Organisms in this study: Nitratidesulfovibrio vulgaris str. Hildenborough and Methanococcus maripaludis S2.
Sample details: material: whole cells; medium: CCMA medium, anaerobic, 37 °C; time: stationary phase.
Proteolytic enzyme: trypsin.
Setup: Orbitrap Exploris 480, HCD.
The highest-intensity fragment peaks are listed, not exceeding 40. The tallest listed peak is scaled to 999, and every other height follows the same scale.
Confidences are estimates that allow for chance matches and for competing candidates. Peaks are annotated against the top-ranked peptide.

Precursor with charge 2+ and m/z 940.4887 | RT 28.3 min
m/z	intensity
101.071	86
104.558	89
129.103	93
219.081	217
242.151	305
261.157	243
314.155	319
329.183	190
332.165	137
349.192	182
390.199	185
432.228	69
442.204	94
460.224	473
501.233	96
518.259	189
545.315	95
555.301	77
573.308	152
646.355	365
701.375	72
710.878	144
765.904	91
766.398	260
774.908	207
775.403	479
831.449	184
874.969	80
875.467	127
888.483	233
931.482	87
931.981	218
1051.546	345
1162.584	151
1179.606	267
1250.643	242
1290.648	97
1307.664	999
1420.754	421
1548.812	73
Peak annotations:
101.071,immonium Q
129.103,y1-H2O
219.081,b2
242.151,internal IQ
261.157,y3
314.155,b3-H2O
329.183,internal SIQ
332.165,b3
390.199,y4
432.228,a4
460.224,b4
501.233,y5-NH3
518.259,y5
545.315,a5
555.301,b5-H2O
573.308,b5
646.355,y6
701.375,b7
710.878,y13 2+
765.904,y14-H2O 2+
766.398,y14-NH3 2+
774.908,y14 2+
775.403,y7
831.449,y15 2+
874.969,y16 2+
875.467,y16 2+ isotope
888.483,y8
931.482,precursor-H2O 2+
931.981,precursor-NH3 2+
1051.546,y9
1162.584,y10-NH3
1179.606,y10
1250.643,y11
1290.648,y12-NH3
1307.664,y12
1420.754,y13
1548.812,y14
Interpretation: MSIQLGAQYLEKQEGGK
Chance of being right: 99%
PTMs: none; Elemental formula: C81H134N22O27S; Monoisotopic mass: 1878.9509 Da; Precursor error: +6.3 ppm; Matched intensity: 96%; Cleavages seen: 14 of 16; Taxon: Methanococcus maripaludis